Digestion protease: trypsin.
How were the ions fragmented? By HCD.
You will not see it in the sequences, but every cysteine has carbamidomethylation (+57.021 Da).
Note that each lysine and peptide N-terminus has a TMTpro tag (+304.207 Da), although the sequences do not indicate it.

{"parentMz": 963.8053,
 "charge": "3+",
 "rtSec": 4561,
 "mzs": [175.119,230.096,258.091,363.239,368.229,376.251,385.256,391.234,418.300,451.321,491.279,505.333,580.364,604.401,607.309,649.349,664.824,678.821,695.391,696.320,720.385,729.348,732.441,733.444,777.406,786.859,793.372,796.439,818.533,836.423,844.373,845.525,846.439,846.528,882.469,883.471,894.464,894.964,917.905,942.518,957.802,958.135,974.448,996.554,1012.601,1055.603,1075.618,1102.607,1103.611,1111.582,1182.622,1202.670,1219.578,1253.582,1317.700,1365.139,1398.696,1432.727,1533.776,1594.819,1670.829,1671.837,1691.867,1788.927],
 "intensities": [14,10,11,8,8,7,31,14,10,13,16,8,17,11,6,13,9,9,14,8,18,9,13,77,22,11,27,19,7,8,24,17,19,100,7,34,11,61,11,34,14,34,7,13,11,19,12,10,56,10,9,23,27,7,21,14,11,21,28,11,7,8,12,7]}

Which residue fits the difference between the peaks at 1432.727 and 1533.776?
gap=101.049; residue=threonine (T); residue mass=101.048

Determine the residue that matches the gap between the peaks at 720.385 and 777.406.
Difference 57.021, in line with glycine (G) (residue mass 57.021).

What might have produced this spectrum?
AN[+0.9840]GTAGPTEDHTDDFLGCLNIPIR 99%

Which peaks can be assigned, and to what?
175.12 y1 | 363.24 y6 2+ | 368.23 y3-NH3 | 376.25 b1 | 385.26 y3 | 491.28 b2 | 649.35 b4 | 678.82 b11 2+ | 720.39 b5 | 729.35 b12 2+ | 777.41 b6 | 786.86 b13 2+ | 844.37 b14 2+ | 917.91 b15 2+ | 942.52 y8 | 957.80 prec-H2O 3+ | 958.14 prec-NH3 3+ | 974.45 b16 2+ | 1055.60 y9 | 1202.67 y10 | 1219.58 b10 | 1317.70 y11 | 1432.73 y12 | 1533.78 y13 | 1670.83 y14 | 1671.84 y14 isotope

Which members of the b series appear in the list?
b1, b2, b4, b5, b6, b10, b11, b12, b13, b14, b15 and b16.

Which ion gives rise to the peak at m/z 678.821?
The peak at m/z 678.821 belongs to b11 2+, i.e. the first 11 residues (ANGTAGPTEDH), charge 2+.

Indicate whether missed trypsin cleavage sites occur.
No missed cleavages.